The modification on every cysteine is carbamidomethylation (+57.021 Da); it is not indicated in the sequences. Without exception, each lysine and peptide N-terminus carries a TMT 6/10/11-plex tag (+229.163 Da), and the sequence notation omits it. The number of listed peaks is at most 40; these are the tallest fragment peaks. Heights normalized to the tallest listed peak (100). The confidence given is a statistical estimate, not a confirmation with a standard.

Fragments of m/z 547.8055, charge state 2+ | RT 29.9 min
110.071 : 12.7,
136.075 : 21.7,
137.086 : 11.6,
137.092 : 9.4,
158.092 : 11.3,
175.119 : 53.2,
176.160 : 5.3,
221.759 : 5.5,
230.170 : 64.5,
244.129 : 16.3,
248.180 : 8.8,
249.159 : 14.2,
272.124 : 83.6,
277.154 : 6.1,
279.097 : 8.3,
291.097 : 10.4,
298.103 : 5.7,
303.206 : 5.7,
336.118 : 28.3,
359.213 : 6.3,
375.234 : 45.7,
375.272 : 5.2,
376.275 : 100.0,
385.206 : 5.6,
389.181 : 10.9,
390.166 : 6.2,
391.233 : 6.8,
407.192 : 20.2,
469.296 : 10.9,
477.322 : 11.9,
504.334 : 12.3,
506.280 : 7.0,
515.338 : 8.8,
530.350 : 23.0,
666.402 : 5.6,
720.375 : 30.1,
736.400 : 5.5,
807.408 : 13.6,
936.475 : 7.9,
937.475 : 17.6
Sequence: EFVDSLR, probability 0.98
Modified residues: only the fixed ones | Backbone bonds with an ion: 5 of 6 | Measured neutral mass: 1093.596 Da | Order not fixed by the main ion series: V3-D4
Marked peaks: y1+ = 175.119 | y3+ = 375.234 | y6+ = 736.400 | b1+ = 359.213 | b2+ = 506.280 | b4+ = 720.375 | b5+ = 807.408 | y1-NH3+ = 158.092 | cleaved tag = 230.170

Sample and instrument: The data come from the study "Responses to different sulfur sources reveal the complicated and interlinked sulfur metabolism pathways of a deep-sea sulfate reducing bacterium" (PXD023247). Source species: Oceanidesulfovibrio marinus. Sample details: run type: fraction series; strain: CS1; material: cells. For digestion, trypsin was used. Note that the data were acquired on Q Exactive Plus with HCD fragmentation.